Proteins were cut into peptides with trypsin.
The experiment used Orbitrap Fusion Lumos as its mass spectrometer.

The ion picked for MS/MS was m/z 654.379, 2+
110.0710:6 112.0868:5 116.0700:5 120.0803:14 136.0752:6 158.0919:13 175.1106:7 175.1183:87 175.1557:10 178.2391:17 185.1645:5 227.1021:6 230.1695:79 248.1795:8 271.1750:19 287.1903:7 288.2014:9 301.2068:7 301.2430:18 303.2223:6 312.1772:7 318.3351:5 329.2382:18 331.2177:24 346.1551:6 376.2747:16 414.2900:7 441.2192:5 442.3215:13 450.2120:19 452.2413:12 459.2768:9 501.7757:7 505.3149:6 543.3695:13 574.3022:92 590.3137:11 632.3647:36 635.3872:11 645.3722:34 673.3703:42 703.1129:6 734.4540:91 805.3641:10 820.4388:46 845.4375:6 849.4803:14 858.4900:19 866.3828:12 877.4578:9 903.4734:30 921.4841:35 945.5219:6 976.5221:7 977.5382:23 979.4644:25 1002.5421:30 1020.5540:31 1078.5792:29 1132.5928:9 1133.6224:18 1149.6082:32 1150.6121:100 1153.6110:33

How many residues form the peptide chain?
9 residues long.

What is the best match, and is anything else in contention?
[+229.1629]-TQDVFTVIR (very high)

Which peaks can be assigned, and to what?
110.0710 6 unassigned
112.0868 5 imm R-NH3
116.0700 5 unassigned
120.0803 14 imm F
136.0752 6 unassigned
158.0919 13 y1-NH3+
175.1106 7 unassigned
175.1183 87 y1+
175.1557 10 unassigned
178.2391 17 unassigned
185.1645 5 unassigned
227.1021 6 unassigned
230.1695 79 whole tag
248.1795 8 unassigned
271.1750 19 y2-NH3+
287.1903 7 unassigned
288.2014 9 y2+
301.2068 7 unassigned
301.2430 18 unassigned
303.2223 6 a1+
312.1772 7 unassigned
318.3351 5 unassigned
329.2382 18 unassigned
331.2177 24 b1+
346.1551 6 unassigned
376.2747 16 unassigned
414.2900 7 unassigned
441.2192 5 unassigned
442.3215 13 unassigned
450.2120 19 unassigned
452.2413 12 unassigned
459.2768 9 b2+
501.7757 7 unassigned
505.3149 6 unassigned
543.3695 13 unassigned
574.3022 92 b3+
590.3137 11 unassigned
632.3647 36 unassigned
635.3872 11 y5+
645.3722 34 p-H2O++
673.3703 42 b4+
703.1129 6 unassigned
734.4540 91 y6+
805.3641 10 unassigned
820.4388 46 b5+
845.4375 6 unassigned
849.4803 14 y7+
858.4900 19 unassigned
866.3828 12 unassigned
877.4578 9 unassigned
903.4734 30 b6-H2O+
921.4841 35 b6+
945.5219 6 unassigned
976.5221 7 unassigned
977.5382 23 y8+
979.4644 25 unassigned
1002.5421 30 b7-H2O+
1020.5540 31 b7+
1078.5792 29 unassigned
1132.5928 9 unassigned
1133.6224 18 unassigned
1149.6082 32 unassigned
1150.6121 100 unassigned
1153.6110 33 unassigned